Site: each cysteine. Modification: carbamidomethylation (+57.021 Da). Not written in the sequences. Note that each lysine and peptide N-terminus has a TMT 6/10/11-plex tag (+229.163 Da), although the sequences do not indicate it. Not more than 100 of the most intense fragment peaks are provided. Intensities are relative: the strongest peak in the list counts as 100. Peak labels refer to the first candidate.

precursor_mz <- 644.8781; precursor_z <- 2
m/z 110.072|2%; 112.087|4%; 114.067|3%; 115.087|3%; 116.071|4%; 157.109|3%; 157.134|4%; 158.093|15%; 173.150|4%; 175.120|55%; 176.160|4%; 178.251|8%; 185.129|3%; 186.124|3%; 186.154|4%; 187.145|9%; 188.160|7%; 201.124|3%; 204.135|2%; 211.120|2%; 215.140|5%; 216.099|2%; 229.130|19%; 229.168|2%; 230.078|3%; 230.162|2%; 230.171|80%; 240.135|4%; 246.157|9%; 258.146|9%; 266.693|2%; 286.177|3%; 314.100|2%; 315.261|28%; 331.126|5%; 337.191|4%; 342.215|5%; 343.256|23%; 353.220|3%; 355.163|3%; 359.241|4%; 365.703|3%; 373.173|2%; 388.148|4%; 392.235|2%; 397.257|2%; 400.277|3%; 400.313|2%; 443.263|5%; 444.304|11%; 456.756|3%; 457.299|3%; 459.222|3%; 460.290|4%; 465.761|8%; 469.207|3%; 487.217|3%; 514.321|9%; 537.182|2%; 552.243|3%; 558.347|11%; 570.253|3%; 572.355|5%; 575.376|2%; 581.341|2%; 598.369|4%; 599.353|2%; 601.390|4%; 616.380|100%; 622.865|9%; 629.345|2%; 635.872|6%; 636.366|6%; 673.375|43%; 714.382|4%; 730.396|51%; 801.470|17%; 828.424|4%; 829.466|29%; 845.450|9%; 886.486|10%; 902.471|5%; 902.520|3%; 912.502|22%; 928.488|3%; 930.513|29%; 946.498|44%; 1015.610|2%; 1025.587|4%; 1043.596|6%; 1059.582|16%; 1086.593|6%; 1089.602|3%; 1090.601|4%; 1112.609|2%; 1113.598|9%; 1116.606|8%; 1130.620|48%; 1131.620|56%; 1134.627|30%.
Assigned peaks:
- immonium R-NH3, 112.087
- y_1-H2O, 157.109
- IA-CO internal, 157.134
- y_1-NH3, 158.093
- y_1, 175.120
- IA internal, 185.129
- TI-CO internal, 187.145
- VT internal, 201.124
- TI internal, 215.140
- TN internal, 216.099
- y_2-NH3, 229.130
- ND internal, 230.078
- intact tag, 230.171
- GVT-H2O internal, 240.135
- y_2, 246.157
- GVT internal, 258.146
- TIA internal, 286.177
- a_1, 315.261
- TND internal, 331.126
- y_3-NH3, 342.215
- b_1, 343.256
- y_3, 359.241
- DGVT internal, 373.173
- TNDG internal, 388.148
- y_4-NH3, 443.263
- b_2, 444.304
- y_4, 460.290
- b_3, 558.347
- y_6-H2O, 598.369
- y_6-NH3, 599.353
- y_6, 616.380
- precursor-H2O(2+), 635.872
- precursor-NH3(2+), 636.366
- b_4, 673.375
- y_7-NH3, 714.382
- b_5, 730.396
- a_6, 801.470
- y_8-NH3, 828.424
- b_6, 829.466
- y_8, 845.450
- a_7, 902.520
- b_7-H2O, 912.502
- y_9-H2O, 928.488
- b_7, 930.513
- y_9, 946.498
- a_8, 1015.610
- b_8-H2O, 1025.587
- b_8, 1043.596
Peptide matches:
1) ITNDGVTIAR, almost certain, 99%
Modifications: only the fixed ones
Monoisotopic mass: 1287.7350 Da
Mass error: +5.2 ppm
Matched intensity: 68%
Bond coverage: 9 of 9
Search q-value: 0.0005
Source protein: Chaperonin GroEL (groEL, B8FNT7)
Protein's organism: Desulfitobacterium hafniense
Observed mass: 1287.742 Da
Specificity: one end was not made by the enzyme
Stretches of unproven order: none

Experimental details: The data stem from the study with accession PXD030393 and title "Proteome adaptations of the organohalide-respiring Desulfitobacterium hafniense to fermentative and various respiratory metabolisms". Taxonomy: Desulfitobacterium hafniense DCB-2. Conditions of this sample: strain: DCB-2; material: cells; extract: OFF-Gel peptide fraction; fraction: 03. The proteins were cleaved with trypsin. MS2 spectra: HCD, acquired on Orbitrap Fusion Lumos.